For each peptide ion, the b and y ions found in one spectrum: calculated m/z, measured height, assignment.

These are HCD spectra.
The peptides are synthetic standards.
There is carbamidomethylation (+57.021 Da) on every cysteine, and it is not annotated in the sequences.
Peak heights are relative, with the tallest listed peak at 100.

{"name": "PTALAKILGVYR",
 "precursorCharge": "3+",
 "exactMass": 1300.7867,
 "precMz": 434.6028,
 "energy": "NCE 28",
 "data": [[175.119, 6, "y1"], [199.108, 16, "b2"], [219.129, 1, "y3(2+)"], [270.145, 10, "b3"], [291.684, 3, "b6(2+)"], [304.182, 5, "y5(2+)"], [338.182, 6, "y2"], [348.226, 18, "b7(2+)"], [360.724, 2, "y6(2+)"], [383.229, 13, "b4"], [404.768, 6, "b8(2+)"], [424.771, 9, "y7(2+)"], [437.251, 9, "y3"], [454.266, 17, "b5"], [460.290, 12, "y8(2+)"], [482.813, 1, "b10(2+)"], [494.272, 100, "y4"], [516.832, 15, "y9(2+)"], [552.350, 52, "y10(2+)"], [564.345, 1, "b11(2+)"], [582.361, 15, "b6"], [602.874, 71, "y11(2+)"], [607.356, 95, "y5"], [695.445, 9, "b7"], [720.440, 36, "y6"], [848.535, 11, "y7"], [919.572, 12, "y8"], [1032.656, 2, "y9"]]}

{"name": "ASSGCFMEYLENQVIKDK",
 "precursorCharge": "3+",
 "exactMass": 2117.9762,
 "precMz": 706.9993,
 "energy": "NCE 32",
 "data": [[147.113, 36, "y1"], [159.076, 73, "b2"], [262.140, 56, "y2"], [390.235, 79, "y3"], [487.269, 14, "y8(2+)"], [503.319, 66, "y4"], [543.811, 12, "y9(2+)"], [602.387, 33, "y5"], [625.343, 31, "y10(2+)"], [689.864, 45, "y11(2+)"], [730.446, 19, "y6"], [755.385, 86, "y12(2+)"], [828.919, 100, "y13(2+)"], [844.489, 62, "y7"], [908.934, 33, "y14(2+)"], [937.445, 87, "y15(2+)"], [973.531, 75, "y8"], [980.961, 59, "y16(2+)"], [1024.477, 18, "y17(2+)"], [1086.615, 61, "y9"], [1249.679, 52, "y10"], [1378.721, 40, "y11"], [1509.762, 31, "y12"]]}

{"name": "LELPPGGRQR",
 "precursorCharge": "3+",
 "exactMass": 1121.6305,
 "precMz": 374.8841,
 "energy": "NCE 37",
 "data": [[175.119, 66, "y1"], [243.134, 35, "b2"], [287.164, 9, "y5(2+)"], [303.178, 5, "y2"], [335.691, 100, "y6(2+)"], [384.217, 83, "y7(2+)"], [440.759, 11, "y8(2+)"], [505.281, 5, "y9(2+)"], [516.300, 2, "y4"], [573.322, 16, "y5"], [670.374, 51, "y6"], [767.427, 9, "y7"]]}

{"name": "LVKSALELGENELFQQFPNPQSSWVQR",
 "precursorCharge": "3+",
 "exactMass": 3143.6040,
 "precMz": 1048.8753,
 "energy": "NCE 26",
 "data": [[175.119, 11, "y1"], [213.160, 2, "b2"], [303.178, 19, "y2"], [341.255, 2, "b3"], [402.246, 15, "y3"], [428.287, 2, "b4"], [494.254, 38, "y8(2+)"], [499.324, 5, "b5"], [551.275, 6, "y9(2+)"], [577.824, 1, "b11(2+)"], [588.325, 10, "y4"], [599.802, 57, "y10(2+)"], [612.408, 10, "b6"], [673.336, 30, "y11(2+)"], [675.357, 12, "y5"], [698.888, 3, "b13(2+)"], [737.365, 3, "y12(2+)"], [741.451, 11, "b7"], [762.389, 18, "y6"], [772.422, 2, "b14(2+)"], [801.395, 3, "y13(2+)"], [836.451, 7, "b15(2+)"], [854.535, 12, "b8"], [874.929, 3, "y14(2+)"], [890.448, 3, "y7"], [900.481, 14, "b16(2+)"], [911.556, 2, "b9"], [931.471, 2, "y15(2+)"], [974.015, 12, "b17(2+)"], [987.501, 42, "y8"], [1040.599, 3, "b10"], [1079.563, 2, "b19(2+)"], [1101.544, 7, "y9"], [1146.046, 1, "y19(2+)"], [1154.642, 2, "b11"], [1192.118, 1, "b21(2+)"], [1198.596, 100, "y10"], [1202.588, 1, "y20(2+)"], [1283.684, 5, "b12"], [1345.665, 18, "y11"], [1396.768, 7, "b13"], [1473.723, 7, "y12"], [1543.837, 6, "b14"], [1601.782, 3, "y13"], [1671.895, 3, "b15"], [1748.850, 2, "y14"], [1799.954, 3, "b16"], [1947.022, 3, "b17"]]}

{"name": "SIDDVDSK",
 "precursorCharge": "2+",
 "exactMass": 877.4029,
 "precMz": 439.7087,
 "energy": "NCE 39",
 "data": [[147.113, 37, "y1"], [201.123, 17, "b2"], [234.145, 100, "y2"], [349.172, 44, "y3"], [448.240, 18, "y4"], [563.267, 10, "y5"], [678.294, 24, "y6"]]}

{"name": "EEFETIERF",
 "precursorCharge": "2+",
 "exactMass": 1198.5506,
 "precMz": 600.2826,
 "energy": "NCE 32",
 "data": [[166.086, 61, "y1"], [259.092, 23, "b2"], [322.187, 43, "y2"], [451.230, 42, "y3"], [564.314, 64, "y4"], [665.362, 100, "y5"], [794.404, 62, "y6"], [941.473, 65, "y7"]]}

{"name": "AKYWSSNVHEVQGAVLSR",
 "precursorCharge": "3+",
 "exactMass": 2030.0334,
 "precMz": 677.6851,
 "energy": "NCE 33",
 "data": [[175.119, 18, "y1"], [200.139, 100, "b2"], [262.151, 13, "y2"], [363.203, 58, "b3"], [375.235, 18, "y3"], [474.303, 13, "y4"], [537.262, 9, "b9(2+)"], [545.341, 10, "y5"], [548.299, 43, "y10(2+)"], [597.833, 8, "y11(2+)"], [601.783, 20, "b10(2+)"], [602.362, 70, "y6"], [651.317, 3, "b11(2+)"], [654.855, 10, "y12(2+)"], [698.371, 27, "y13(2+)"], [730.421, 84, "y7"], [741.887, 90, "y14(2+)"], [829.489, 90, "y8"], [834.926, 73, "y15(2+)"], [837.389, 2, "b7"], [916.458, 99, "y16(2+)"], [936.457, 9, "b8"], [958.532, 92, "y9"], [1073.516, 2, "b9"], [1095.591, 85, "y10"], [1194.659, 11, "y11"], [1308.702, 6, "y12"], [1395.734, 2, "y13"], [1482.766, 9, "y14"]]}

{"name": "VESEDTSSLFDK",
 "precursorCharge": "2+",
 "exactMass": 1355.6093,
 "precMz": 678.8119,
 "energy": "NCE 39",
 "data": [[147.113, 50, "y1"], [229.118, 100, "b2"], [262.140, 75, "y2"], [316.150, 10, "b3"], [409.208, 99, "y3"], [445.193, 2, "b4"], [522.292, 38, "y4"], [609.324, 37, "y5"], [696.356, 34, "y6"], [797.404, 32, "y7"], [912.431, 29, "y8"], [1041.474, 8, "y9"], [1128.505, 28, "y10"], [1257.548, 6, "y11"]]}

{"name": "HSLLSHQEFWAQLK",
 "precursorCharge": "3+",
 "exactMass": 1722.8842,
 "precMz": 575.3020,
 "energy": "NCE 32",
 "data": [[147.113, 83, "y1"], [225.098, 93, "b2"], [260.197, 69, "y2"], [338.182, 64, "b3"], [388.255, 24, "y3"], [402.212, 80, "b7(2+)"], [451.266, 29, "b4"], [459.293, 66, "y4"], [466.733, 100, "b8(2+)"], [538.298, 51, "b5"], [540.267, 92, "b9(2+)"], [593.804, 35, "y9(2+)"], [633.307, 59, "b10(2+)"], [637.320, 23, "y10(2+)"], [645.372, 67, "y5"], [668.825, 100, "b11(2+)"], [675.357, 31, "b6"], [693.862, 21, "y11(2+)"], [732.855, 20, "b12(2+)"], [750.404, 28, "y12(2+)"], [792.440, 73, "y6"], [793.920, 59, "y13(2+)"], [921.483, 84, "y7"], [932.458, 11, "b8"], [1049.542, 51, "y8"], [1079.527, 22, "b9"], [1186.600, 6, "y9"], [1273.632, 7, "y10"], [1336.643, 15, "b11"]]}